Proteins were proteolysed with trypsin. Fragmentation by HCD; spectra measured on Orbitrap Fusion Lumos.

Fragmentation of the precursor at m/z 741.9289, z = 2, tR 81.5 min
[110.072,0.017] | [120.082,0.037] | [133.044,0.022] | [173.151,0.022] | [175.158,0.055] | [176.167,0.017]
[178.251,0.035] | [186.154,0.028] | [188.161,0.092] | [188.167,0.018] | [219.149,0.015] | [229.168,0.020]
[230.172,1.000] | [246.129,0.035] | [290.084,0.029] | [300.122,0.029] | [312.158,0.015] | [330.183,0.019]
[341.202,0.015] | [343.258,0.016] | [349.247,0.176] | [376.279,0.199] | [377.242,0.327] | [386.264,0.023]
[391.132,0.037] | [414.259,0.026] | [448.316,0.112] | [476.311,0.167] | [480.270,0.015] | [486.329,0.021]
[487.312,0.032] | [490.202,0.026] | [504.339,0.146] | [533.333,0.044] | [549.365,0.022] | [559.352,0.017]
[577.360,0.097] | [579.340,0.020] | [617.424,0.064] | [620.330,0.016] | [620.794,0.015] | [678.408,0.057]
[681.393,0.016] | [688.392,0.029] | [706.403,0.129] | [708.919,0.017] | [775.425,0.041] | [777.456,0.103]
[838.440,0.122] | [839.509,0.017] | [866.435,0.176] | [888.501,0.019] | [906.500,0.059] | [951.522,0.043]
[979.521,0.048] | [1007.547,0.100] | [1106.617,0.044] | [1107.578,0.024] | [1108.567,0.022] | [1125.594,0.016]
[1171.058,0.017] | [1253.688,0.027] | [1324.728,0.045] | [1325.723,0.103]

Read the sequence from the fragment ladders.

The uncharged mass of the precursor at m/z 741.9289 (2+) is 1481.843 Da.

y ions in order from the C-terminus, measured from water plus a proton (19.018):
y1 376.279: +357.261 = K(+229.16)
y2 504.339: +128.060 = Q
y3 617.424: +113.085 = L/I
y4 777.456: +160.032 = C(+57.02)
y5 906.500: +129.044 = E
y6 1007.547: +101.047 = T
y7 1106.617: +99.070 = V
Step from the last y ion to MH+: 376.23 = F with the terminal +229.16

For the b series, read from the N-terminus and start from a proton (1.007):
b1 377.242: +376.235 = F with the terminal +229.16
b2 476.311: +99.069 = V
b3 577.360: +101.049 = T
b4 706.403: +129.043 = E
b5 866.435: +160.032 = C(+57.02)
b6 979.521: +113.086 = L/I
b7 1107.578: +128.057 = Q
Last b ion to MH+ minus water: 357.26 = K(+229.16)

The match is (+229.16)-FVTEC(+57.02)IQK(+229.16) (calculated mass 1481.832 Da). Caveat: nothing in these steps tells L from I.

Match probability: 0.99
Explained peaks: imm. F = 120.082, imm. C(cam) = 133.044, cleaved tag = 230.172, int EC(+57.02) = 290.084, a1 = 349.247, y1 = 376.279, b1 = 377.242, int TEC(+57.02) = 391.132, a2 = 448.316, b2 = 476.311, y2-H2O = 486.329, y2-NH3 = 487.312, int VTEC(+57.02) = 490.202, y2 = 504.339, a3 = 549.365, b3-H2O = 559.352, b3 = 577.360, y3 = 617.424, a4 = 678.408, b4-H2O = 688.392, b4 = 706.403, y4 = 777.456, a5 = 838.440, b5 = 866.435, y5 = 906.500, a6 = 951.522, b6 = 979.521, y6 = 1007.547, y7 = 1106.617, b7 = 1107.578